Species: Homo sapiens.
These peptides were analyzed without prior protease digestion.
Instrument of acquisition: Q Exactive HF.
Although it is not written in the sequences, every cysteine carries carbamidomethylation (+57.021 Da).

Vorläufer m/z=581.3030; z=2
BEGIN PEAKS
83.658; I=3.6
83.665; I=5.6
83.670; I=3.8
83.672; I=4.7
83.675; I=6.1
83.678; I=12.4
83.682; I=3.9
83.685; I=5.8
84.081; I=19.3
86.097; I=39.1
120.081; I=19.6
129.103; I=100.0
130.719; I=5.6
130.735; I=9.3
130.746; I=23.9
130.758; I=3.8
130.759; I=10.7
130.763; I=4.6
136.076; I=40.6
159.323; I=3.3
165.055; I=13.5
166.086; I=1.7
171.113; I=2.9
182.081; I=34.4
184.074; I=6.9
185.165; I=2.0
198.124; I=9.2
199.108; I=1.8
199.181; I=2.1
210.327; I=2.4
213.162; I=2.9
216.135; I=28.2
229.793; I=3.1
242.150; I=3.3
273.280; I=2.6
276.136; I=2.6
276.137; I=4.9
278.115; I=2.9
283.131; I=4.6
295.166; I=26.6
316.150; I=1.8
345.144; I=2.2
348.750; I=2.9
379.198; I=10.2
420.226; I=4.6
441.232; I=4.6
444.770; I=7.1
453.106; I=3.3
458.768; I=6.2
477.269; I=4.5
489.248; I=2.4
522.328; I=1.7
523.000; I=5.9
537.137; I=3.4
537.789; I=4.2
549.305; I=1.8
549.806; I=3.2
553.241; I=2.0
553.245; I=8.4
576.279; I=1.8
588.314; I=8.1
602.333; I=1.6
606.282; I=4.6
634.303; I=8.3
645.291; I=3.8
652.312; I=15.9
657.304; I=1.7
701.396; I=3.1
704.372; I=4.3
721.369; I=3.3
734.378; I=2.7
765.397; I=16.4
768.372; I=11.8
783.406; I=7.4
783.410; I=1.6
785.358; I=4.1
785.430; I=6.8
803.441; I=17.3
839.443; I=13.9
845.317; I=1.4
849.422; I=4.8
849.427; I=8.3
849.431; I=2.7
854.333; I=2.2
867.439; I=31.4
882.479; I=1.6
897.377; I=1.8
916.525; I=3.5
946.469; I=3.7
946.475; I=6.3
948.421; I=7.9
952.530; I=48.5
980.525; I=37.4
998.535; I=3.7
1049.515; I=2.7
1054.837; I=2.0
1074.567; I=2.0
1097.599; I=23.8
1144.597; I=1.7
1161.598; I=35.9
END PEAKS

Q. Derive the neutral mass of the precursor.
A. The value is 1160.591 Da, the product of (m/z − 1.00728) and 2.

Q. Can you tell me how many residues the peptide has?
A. The peptide is 9 residues long.

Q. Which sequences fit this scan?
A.
1. SKYNM[Oxidation]KVLY, confident, 99%

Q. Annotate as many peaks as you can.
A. imm. K-NH3 84.081; imm. L/I 86.097; imm. Y 136.076; y1 182.081; b2-H2O 198.124; b2-NH3 199.108; b2 216.135; y2 295.166; b3 379.198; internal NM[Oxidation]KV 489.248; y4 522.328; y8^2+ 537.789; p-CH4SO^2+ 549.305; internal KYNM[Oxidation] 553.245; b5-CH4SO 576.279; b6-CH4SO 704.372; b6 768.372; y6 783.406; b7-CH4SO 803.441; a7 839.443; b7-H2O 849.427; b7 867.439; y7-CH4SO 882.479; b8-CH4SO 916.525; y7 946.469; a8 952.530; b8 980.525; y8 1074.567; p 1161.598

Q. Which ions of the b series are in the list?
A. b2, b3, b6, b7 and b8.

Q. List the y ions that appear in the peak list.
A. y1, y2, y4, y6, y7 and y8.

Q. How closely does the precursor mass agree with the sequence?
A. The error is +1.3 ppm relative to the theoretical m/z of 581.3023.